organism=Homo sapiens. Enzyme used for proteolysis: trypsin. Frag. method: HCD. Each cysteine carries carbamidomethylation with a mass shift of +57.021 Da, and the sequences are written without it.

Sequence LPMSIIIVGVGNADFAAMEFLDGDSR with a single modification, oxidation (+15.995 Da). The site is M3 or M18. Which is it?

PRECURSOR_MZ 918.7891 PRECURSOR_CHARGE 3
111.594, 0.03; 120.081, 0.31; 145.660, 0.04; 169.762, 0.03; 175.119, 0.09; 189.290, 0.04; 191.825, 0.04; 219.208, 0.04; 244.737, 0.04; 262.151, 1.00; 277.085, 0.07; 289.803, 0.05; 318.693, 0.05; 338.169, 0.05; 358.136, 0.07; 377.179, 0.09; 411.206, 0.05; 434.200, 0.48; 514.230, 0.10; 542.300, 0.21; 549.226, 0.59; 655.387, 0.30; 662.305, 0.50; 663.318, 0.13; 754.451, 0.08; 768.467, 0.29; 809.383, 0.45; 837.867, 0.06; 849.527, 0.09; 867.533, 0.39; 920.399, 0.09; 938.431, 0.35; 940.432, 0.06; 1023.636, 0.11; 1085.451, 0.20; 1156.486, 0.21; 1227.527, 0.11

The modification is placed on M18, which gives LPMSIIIVGVGNADFAAM(+15.99)EFLDGDSR. Evidence: b6 at 655.387, b7 at 768.467 and b8 at 867.533. Fits M18. Does not fit M3.

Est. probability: 0.99
Interpreted peaks:
120.08: imm F
175.12: y1
262.15: y2
277.09: int(M(+15.99)E)
358.14: int(GNAD)
377.18: y3
411.21: b4-H2O
434.20: y4
542.30: b5
549.23: y5
655.39: b6
662.31: y6
768.47: b7
809.38: y7
837.87: y15 2+
849.53: b8-H2O
867.53: b8
920.40: y8-H2O
938.43: y8
1023.64: b10
1085.45: y9
1156.49: y10
1227.53: y11